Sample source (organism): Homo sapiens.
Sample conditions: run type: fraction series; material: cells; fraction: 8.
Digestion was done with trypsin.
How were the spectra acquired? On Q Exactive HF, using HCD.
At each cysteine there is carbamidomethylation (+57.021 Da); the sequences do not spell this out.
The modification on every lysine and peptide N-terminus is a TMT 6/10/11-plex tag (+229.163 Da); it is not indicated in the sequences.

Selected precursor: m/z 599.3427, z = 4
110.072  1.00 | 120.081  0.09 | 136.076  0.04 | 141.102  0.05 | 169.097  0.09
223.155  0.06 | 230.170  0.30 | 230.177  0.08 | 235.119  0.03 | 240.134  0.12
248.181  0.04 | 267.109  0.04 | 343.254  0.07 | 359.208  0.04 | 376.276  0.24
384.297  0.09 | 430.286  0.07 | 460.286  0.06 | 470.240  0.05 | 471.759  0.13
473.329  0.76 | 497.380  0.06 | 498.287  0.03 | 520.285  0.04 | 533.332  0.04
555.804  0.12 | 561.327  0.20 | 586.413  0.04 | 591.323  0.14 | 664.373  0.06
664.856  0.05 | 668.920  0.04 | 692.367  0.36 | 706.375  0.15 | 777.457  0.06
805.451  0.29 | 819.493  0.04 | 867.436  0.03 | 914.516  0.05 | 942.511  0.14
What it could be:
* LSMMIHPAAFTLEHIPK, 99%
Chemical formula: C105[13C]8H182N24[15N]2O26S2; Calculated monoisotopic mass: 2393.3369 Da; Precursor error: +2.0 ppm; Matched intensity: 88%; Species: Homo sapiens; Order taken from the database: T11-H14
Peak assignments: 110.072: immonium H; 120.081: immonium F; 141.102: internal PA-CO; 169.097: internal PA; 230.170: intact tag; 235.119: internal HP; 240.134: internal PAA; 267.109: internal EH; 343.254: b1; 376.276: y1; 430.286: b2; 471.759: b6²⁺; 473.329: y2; 520.285: b7²⁺; 533.332: a3; 555.804: b8²⁺; 561.327: b3; 586.413: y3; 591.323: b9²⁺; 664.373: a4; 664.856: b10²⁺; 692.367: b4; 706.375: b11-H2O²⁺; 777.457: a5; 805.451: b5; 914.516: a6; 942.511: b6